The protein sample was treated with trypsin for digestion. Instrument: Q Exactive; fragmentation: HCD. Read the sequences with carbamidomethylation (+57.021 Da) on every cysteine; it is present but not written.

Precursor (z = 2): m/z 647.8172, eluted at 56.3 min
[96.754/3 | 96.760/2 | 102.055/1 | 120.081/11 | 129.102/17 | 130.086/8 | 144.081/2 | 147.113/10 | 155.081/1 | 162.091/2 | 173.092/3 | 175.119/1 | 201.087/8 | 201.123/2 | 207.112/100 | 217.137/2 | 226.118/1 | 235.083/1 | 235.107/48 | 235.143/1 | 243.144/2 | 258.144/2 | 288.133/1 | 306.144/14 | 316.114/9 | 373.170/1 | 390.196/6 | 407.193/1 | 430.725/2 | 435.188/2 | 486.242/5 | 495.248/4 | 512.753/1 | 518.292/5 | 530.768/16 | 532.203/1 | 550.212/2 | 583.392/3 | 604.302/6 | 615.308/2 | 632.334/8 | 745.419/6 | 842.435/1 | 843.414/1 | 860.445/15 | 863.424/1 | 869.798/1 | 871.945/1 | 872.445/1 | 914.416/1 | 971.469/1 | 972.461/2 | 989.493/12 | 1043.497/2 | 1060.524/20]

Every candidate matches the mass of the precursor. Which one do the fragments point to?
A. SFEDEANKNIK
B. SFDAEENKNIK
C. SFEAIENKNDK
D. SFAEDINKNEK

D fits best. b and y ion matches: 5 for A, 7 for B, 8 for C and 16 for D.

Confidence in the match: 0.99
Annotation:
* 102.055 = immonium E
* 120.081 = immonium F
* 129.102 = y1-H2O
* 130.086 = y1-NH3
* 147.113 = y1
* 173.092 = AE-CO internal
* 201.087 = AE internal
* 207.112 = a2
* 235.107 = b2
* 243.144 = NK internal
* 258.144 = y2-H2O
* 288.133 = b3-H2O
* 306.144 = b3
* 316.114 = AED internal
* 373.170 = y3-NH3
* 390.196 = y3
* 407.193 = a4
* 430.725 = y7^2+
* 435.188 = b4
* 486.242 = y8-H2O^2+
* 495.248 = y8^2+
* 518.292 = y4
* 530.768 = y9^2+
* 532.203 = b5-H2O
* 550.212 = b5
* 604.302 = y10^2+
* 615.308 = y5-NH3
* 632.334 = y5
* 745.419 = y6
* 842.435 = y7-H2O
* 843.414 = y7-NH3
* 860.445 = y7
* 971.469 = y8-H2O
* 972.461 = y8-NH3
* 989.493 = y8
* 1043.497 = y9-NH3
* 1060.524 = y9